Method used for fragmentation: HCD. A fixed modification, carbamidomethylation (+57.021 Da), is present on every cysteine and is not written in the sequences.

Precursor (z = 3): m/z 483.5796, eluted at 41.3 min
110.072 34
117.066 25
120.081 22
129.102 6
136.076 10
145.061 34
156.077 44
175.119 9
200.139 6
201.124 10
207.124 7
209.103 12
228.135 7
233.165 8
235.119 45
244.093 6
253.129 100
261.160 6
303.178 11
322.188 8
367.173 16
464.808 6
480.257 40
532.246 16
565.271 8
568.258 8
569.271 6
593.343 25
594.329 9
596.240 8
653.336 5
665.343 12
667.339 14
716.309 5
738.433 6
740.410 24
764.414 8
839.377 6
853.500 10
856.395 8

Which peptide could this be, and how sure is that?
- SGNEAHLFILNPH (prob. 99%)

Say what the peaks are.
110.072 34 imm H
117.066 25 a2
120.081 22 imm F
129.102 6 unknown
136.076 10 unknown
145.061 34 b2
156.077 44 y1
175.119 9 unknown
200.139 6 int. LN-CO
201.124 10 unknown
207.124 7 unknown
209.103 12 int. AH
228.135 7 int. LN
233.165 8 int. LF-CO
235.119 45 y2-H2O
244.093 6 int. NE
253.129 100 y2
261.160 6 int. LF
303.178 11 unknown
322.188 8 int. AHL
367.173 16 y3
464.808 6 unknown
480.257 40 y4
532.246 16 unknown
565.271 8 unknown
568.258 8 unknown
569.271 6 unknown
593.343 25 y5
594.329 9 unknown
596.240 8 b6
653.336 5 unknown
665.343 12 unknown
667.339 14 unknown
716.309 5 unknown
738.433 6 unknown
740.410 24 y6
764.414 8 unknown
839.377 6 b8-NH3
853.500 10 y7
856.395 8 b8